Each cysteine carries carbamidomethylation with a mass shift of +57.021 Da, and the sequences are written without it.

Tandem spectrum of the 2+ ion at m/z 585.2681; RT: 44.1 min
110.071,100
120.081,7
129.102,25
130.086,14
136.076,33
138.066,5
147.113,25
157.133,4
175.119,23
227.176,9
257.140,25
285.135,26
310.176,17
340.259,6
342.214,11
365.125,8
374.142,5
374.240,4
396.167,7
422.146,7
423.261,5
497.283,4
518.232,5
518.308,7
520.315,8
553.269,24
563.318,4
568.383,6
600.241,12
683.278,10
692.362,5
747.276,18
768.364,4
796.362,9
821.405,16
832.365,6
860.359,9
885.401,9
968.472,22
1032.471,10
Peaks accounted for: [(147.113, "y1 +K"), (310.176, "y2 +Y"), (423.261, "y3 +L"), (885.401, "y7"), (1032.471, "y8 +F"), (285.135, "b2 +HF"), (600.241, "b5 +EEG"), (747.276, "b6 +M(+15.99)"), (374.142, "b6++"), (860.359, "b7 +L"), (129.102, "y1-H2O"), (130.086, "y1-NH3"), (553.269, "y4-NH3"), (563.318, "y5-CH4SO"), (692.362, "y6-CH4SO"), (821.405, "y7-CH4SO"), (968.472, "y8-CH4SO"), (396.167, "b3-H2O"), (683.278, "b6-CH4SO"), (796.362, "b7-CH4SO"), (257.140, "a2"), (832.365, "a7"), (110.071, "Imm-H"), (120.081, "Imm-F"), (136.076, "Imm-Y")]
Hits:
* HFEEGM(+15.99)LYK, near certain, 99%
Modified residues: oxidation on M6
Precursor error: -0.6 ppm
Explained intensity: 80%
Cleavages seen: 6 of 8
Taxon: Dehalobacter restrictus
Neutral mass: 1168.522 Da
Order not shown by the fragments: E3-G5

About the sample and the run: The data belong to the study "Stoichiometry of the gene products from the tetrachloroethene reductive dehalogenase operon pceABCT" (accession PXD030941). The sample analysed here came from Dehalobacter restrictus. Protease for the digest: trypsin. Spectra were acquired by HCD fragmentation; the instrument was Orbitrap Exploris 480.